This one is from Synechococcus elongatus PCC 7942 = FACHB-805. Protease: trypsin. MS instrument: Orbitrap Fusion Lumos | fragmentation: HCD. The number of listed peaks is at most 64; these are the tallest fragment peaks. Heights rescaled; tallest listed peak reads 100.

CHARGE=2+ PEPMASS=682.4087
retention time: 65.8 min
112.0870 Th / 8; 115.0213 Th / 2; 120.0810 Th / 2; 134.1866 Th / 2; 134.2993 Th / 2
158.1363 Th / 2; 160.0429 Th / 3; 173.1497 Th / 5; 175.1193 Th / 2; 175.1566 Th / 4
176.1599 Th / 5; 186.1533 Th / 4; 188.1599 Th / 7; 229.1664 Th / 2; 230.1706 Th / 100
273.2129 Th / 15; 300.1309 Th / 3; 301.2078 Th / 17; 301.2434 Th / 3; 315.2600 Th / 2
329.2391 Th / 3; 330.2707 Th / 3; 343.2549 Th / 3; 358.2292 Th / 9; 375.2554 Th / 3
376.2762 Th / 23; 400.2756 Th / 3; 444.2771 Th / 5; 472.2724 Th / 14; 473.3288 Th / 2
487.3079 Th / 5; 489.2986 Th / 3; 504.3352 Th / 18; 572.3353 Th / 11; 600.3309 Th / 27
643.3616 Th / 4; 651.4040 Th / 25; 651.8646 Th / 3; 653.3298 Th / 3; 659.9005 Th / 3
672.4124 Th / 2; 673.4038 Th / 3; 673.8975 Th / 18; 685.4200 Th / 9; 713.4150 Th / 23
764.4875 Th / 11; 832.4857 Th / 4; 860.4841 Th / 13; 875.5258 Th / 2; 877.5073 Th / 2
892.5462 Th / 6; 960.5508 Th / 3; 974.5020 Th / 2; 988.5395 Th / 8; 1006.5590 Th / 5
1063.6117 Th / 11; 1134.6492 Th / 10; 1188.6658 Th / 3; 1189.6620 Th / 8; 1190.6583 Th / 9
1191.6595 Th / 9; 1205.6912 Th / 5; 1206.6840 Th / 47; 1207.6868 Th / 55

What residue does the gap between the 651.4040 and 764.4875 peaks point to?
A difference of 113.0835 is observed; it matches leucine or isoleucine (L/I), residue mass 113.0841.

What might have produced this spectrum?
[+229.1629]-AGNQLFQK[+229.1629] (0.99)

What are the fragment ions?
120.0810 is imm(F) | 230.1706 is whole tag | 273.2129 is a(1)+ | 300.1309 is internal GNQ | 301.2078 is b(1)+ | 358.2292 is b(2)+ | 376.2762 is y(1)+ | 444.2771 is a(3)+ | 472.2724 is b(3)+ | 487.3079 is y(2)-NH3+ | 504.3352 is y(2)+ | 572.3353 is a(4)+ | 600.3309 is b(4)+ | 651.4040 is y(3)+ | 673.4038 is p-H2O++ | 673.8975 is p-NH3++ | 685.4200 is a(5)+ | 713.4150 is b(5)+ | 764.4875 is y(4)+ | 832.4857 is a(6)+ | 860.4841 is b(6)+ | 875.5258 is y(5)-NH3+ | 892.5462 is y(5)+ | 960.5508 is a(7)+ | 988.5395 is b(7)+ | 1063.6117 is y(7)+